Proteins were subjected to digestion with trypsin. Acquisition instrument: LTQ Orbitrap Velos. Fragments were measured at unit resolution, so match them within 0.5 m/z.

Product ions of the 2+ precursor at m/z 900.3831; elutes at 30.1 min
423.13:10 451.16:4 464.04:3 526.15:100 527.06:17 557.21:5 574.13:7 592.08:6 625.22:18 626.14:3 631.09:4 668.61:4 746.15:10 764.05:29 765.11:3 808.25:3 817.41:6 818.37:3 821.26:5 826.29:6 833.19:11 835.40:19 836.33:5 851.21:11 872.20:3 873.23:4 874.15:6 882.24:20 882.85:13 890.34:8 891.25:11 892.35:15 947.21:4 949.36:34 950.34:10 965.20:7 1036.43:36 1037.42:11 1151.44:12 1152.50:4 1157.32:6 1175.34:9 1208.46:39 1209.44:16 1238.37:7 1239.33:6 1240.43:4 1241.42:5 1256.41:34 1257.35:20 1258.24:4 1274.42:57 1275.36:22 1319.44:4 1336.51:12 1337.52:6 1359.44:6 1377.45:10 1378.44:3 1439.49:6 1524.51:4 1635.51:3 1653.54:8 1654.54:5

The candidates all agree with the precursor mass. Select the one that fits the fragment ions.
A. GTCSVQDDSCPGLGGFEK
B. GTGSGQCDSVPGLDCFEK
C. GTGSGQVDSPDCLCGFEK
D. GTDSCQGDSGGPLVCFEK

Final answer: D, GTDSCQGDSGGPLVCFEK. b and y ion matches: 6 for A, 10 for B, 6 for C and 24 for D.

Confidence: 99%
Matched peaks: y4 = 526.15; b14 = 1274.42; y12 = 1208.46; y10 = 1036.43; y9 = 949.36; b14-H2O = 1256.41; b8 or y15++ = 764.05; b14 isotope = 1275.36; b14-H2O isotope = 1257.35; y7 = 835.40; y5 = 625.22; y4 isotope = 527.06; y12 isotope = 1209.44; y8 = 892.35; y11 = 1151.44; y13 = 1336.51; b9 = 851.21; y10 isotope = 1037.42; b9-H2O = 833.19; y3 = 423.13; y9 isotope = 950.34; b8-H2O = 746.15; b15 = 1377.45; b13 = 1175.34; b17 = 1653.54; b10-H2O = 890.34; b6-H2O = 574.13; b11 = 965.20; y13 isotope = 1337.52; b6 = 592.08; b15-H2O = 1359.44; y14 = 1439.49; b13-H2O = 1157.32; y7-H2O = 817.41; y16++ = 821.26; b17 isotope = 1654.54; y7 isotope = 836.33; b11-H2O = 947.21; b16 = 1524.51; y11 isotope = 1152.50; y13-NH3 = 1319.44; b7-H2O = 631.09; y5 isotope = 626.14; b5 = 464.04; b17-H2O = 1635.51; b15 isotope = 1378.44